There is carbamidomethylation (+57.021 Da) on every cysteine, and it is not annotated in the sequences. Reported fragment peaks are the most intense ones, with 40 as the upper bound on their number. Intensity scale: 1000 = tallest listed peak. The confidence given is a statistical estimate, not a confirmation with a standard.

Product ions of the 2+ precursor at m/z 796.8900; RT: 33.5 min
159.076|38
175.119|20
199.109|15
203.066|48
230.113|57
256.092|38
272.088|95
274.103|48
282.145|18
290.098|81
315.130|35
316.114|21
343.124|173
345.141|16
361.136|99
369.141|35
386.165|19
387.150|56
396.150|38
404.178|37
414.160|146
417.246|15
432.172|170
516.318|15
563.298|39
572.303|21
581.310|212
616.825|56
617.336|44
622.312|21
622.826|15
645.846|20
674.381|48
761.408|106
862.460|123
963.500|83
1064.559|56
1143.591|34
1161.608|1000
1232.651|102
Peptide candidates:
* SDSAAPTTTSGTVLER, probability 99%
Molecular formula: C64H109N19O28
Calculated monoisotopic mass: 1591.7689 Da
Precursor mass error: -2.2 ppm
Bonds covered: 12 of 15
Measured neutral mass: 1591.765 Da
Peak annotations:
159.076|38 [int SA]
175.119|20 [y_1]
199.109|15 [int PT]
203.066|48 [b_2]
230.113|57 [int SAA]
256.092|38 [int DSA-H2O]
272.088|95 [b_3-H2O]
274.103|48 [int DSA]
282.145|18 [unassigned]
290.098|81 [b_3]
315.130|35 [unassigned]
316.114|21 [unassigned]
343.124|173 [b_4-H2O]
345.141|16 [int DSAA]
361.136|99 [b_4]
369.141|35 [unassigned]
386.165|19 [unassigned]
387.150|56 [unassigned]
396.150|38 [unassigned]
404.178|37 [a_5]
414.160|146 [b_5-H2O]
417.246|15 [y_3]
432.172|170 [b_5]
516.318|15 [y_4]
563.298|39 [unassigned]
572.303|21 [y_11-H2O++]
581.310|212 [y_11++]
616.825|56 [y_12++]
617.336|44 [unassigned]
622.312|21 [unassigned]
622.826|15 [unassigned]
645.846|20 [unassigned]
674.381|48 [y_6]
761.408|106 [y_7]
862.460|123 [y_8]
963.500|83 [y_9]
1064.559|56 [y_10]
1143.591|34 [y_11-H2O]
1161.608|1000 [y_11]
1232.651|102 [y_12]

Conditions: The analysed material came from Homo sapiens. Fragmentation was done with HCD.